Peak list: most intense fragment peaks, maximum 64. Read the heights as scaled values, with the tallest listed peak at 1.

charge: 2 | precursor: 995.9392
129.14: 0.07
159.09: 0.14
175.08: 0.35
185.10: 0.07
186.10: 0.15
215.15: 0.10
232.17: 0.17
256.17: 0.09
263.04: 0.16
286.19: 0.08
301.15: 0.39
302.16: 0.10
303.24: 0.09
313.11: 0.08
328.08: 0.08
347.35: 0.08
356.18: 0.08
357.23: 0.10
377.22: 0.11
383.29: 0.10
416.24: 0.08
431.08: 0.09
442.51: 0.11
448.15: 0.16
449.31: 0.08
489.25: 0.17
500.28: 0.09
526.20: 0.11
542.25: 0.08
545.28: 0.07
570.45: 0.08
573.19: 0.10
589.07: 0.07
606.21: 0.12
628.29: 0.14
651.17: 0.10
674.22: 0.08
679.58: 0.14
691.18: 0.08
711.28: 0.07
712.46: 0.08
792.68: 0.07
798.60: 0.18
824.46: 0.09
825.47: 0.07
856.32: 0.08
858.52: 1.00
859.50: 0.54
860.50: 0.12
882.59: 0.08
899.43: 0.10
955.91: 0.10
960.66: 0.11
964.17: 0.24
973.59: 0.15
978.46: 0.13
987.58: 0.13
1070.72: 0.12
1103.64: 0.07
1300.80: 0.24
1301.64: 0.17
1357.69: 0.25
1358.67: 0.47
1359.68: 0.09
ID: ANDM(ox)WGPTEDPNSAWKR - 99%
PTMs: oxidation on M4; Theoretical neutral mass: 1989.8639 Da; Source protein: Diacylglycerol acyltransferase/mycolyltransferase Ag85B (fbpB, A0QU51); Position in protein: 216-232; Organism: Mycolicibacterium smegmatis; Precursor neutral mass: 1989.864 Da; Residues whose order the peaks leave open: P7-E9, P11-A14
Assignments: {"y7": 858.52, "y7 isotope": 859.50, "b3": 301.15, "y1": 175.08, "y12": 1357.69, "y11": 1300.80, "y11 isotope": 1301.64, "y3": 489.25, "b4": 448.15, "b2": 186.10, "y8": 973.59, "y12^2+": 679.58, "immonium W": 159.09, "a5": 606.21, "y16^2+": 960.66, "b4-NH3": 431.08, "y2": 303.24, "b6-NH3": 674.22, "b6": 691.18, "y2-NH3": 286.19, "y4-H2O": 542.25}

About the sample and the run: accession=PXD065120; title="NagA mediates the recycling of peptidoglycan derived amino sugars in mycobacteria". The analysed material came from Mycolicibacterium smegmatis. Recorded for this sample: material: whole cells; medium: Middlebrook 7H9; time: mid-exponential phase (OD600 0.8); genotype: nagA deletion mutant. Digestion protease: trypsin. What were the spectra measured on? Orbitrap Fusion. MS2 resolution: low (0.5 m/z tolerance).